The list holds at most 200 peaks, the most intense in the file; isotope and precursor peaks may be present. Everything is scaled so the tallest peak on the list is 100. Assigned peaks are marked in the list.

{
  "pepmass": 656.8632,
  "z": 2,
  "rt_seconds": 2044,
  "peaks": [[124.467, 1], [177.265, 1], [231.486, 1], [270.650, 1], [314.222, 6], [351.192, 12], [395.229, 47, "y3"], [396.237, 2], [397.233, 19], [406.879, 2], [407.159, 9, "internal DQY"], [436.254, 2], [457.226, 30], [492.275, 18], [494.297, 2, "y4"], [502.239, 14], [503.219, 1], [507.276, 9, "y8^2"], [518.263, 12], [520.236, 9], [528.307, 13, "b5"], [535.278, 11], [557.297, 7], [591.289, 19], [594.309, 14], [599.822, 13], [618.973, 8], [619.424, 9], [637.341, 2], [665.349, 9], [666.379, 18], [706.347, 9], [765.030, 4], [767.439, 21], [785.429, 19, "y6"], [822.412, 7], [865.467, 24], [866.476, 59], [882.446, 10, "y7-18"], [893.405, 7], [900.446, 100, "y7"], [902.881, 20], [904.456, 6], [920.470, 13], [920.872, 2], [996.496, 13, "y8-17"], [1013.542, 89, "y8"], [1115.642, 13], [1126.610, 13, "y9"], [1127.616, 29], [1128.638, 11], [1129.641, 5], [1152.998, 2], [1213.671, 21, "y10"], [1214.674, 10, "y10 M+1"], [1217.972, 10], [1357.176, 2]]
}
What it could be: {"VSLLDQYVTFK": 0.99}
PTMs: none
Error: +3.3 ppm
Bond coverage: 7 of 10
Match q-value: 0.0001

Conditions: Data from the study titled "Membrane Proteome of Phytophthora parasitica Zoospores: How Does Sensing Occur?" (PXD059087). This one is from Phytophthora nicotianae. Sample details: material: zoospore flagella membrane fraction; time: zoospore stage; medium: V8 liquid medium, then 2% water agar for 7 days, zoospores released in water; extract: membrane-enriched (Mem-PER), SDS-PAGE gel band in-gel tryptic digest. Proteins were digested with trypsin. What were the spectra measured on? timsTOF Pro.